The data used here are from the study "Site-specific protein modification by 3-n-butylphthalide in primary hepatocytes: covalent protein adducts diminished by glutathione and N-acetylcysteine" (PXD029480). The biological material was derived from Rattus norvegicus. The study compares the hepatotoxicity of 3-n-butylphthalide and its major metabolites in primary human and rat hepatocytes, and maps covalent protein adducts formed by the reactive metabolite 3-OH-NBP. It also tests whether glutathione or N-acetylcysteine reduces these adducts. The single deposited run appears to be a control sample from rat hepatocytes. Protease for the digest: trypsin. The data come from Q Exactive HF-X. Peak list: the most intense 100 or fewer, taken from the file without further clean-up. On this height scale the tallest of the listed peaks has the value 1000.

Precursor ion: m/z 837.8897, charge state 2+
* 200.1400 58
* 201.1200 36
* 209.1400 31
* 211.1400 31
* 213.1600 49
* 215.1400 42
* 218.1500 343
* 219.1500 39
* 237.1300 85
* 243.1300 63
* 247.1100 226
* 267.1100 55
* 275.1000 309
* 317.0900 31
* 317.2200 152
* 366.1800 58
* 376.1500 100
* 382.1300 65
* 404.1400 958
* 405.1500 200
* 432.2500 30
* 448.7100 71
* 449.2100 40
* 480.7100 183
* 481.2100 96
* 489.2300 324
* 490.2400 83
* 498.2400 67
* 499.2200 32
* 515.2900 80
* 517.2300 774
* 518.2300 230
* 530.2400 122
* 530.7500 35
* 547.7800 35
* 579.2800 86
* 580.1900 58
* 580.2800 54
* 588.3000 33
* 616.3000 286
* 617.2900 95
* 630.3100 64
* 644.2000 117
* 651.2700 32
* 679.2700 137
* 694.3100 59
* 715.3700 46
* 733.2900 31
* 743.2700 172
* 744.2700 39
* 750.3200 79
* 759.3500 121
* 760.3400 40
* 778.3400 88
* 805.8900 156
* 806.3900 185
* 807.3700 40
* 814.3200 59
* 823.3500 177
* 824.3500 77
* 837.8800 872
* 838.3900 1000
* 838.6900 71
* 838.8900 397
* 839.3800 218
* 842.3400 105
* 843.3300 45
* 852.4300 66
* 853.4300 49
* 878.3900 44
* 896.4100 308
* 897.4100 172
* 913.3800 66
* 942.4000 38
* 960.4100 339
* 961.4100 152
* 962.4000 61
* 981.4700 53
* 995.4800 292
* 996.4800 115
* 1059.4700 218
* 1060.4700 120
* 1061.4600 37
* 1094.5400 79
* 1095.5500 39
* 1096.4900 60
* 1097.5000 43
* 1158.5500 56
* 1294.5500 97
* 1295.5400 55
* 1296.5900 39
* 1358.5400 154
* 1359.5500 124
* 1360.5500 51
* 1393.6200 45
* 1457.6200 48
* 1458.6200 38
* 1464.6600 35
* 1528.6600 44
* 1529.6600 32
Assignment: (pyro)-QYELVVHEDM(ox)DVAK
Reliability: firm
Calculated monoisotopic mass: 1673.7607 Da
Mass error: +2.5 ppm
Bonds covered: 12 of 13
Taxon: Rattus norvegicus
Observed mass: 1673.765 Da
Order taken from the database: Q1-Y2
Peak assignments: 404.1400: b3, 517.2300: b4, 218.1500: y2, 960.4100: y8, 275.1000: b2, 896.4100: y8-CH4SO, 995.4800: y9-CH4SO, 616.3000: b5, 518.2300: b4 13C, 247.1100: a2, 1059.4700: y9, 806.3900: parent-CH4SO++ 13C, 480.7100: y8++, 823.3500: y7, 897.4100: y8-CH4SO 13C, 805.8900: parent-CH4SO++, 1358.5400: b11, 961.4100: y8 13C, 317.2200: y3, 1359.5500: b11 13C, 530.2400: y9++, 759.3500: y7-CH4SO, 1060.4700: y9 13C, 996.4800: y9-CH4SO 13C, 376.1500: a3, 481.2100: y8++ 13C, 579.2800: y5, 824.3500: y7 13C, 448.7100: y8-CH4SO++, 498.2400: y9-CH4SO++, 852.4300: b7, 630.3100: y6-CH4SO, 1096.4900: b9, 694.3100: y6, 200.1400: y2-H2O, 366.1800: int VHE, 1158.5500: y10, 267.1100: int HE, 580.2800: y5 13C, 981.4700: b8, 1360.5500: b11 13C2, 853.4300: b7 13C, 213.1600: int LV, 1457.6200: b12, 715.3700: b6, 1393.6200: b12-CH4SO, 1528.6600: b13, 1097.5000: b9 13C, 449.2100: y8-CH4SO++ 13C, 942.4000: y8-H2O, 1458.6200: b12 13C, 201.1200: y2-NH3, 1464.6600: b13-CH4SO, 588.3000: a5, 499.2200: b4-H2O, 1529.6600: b13 13C, 432.2500: y4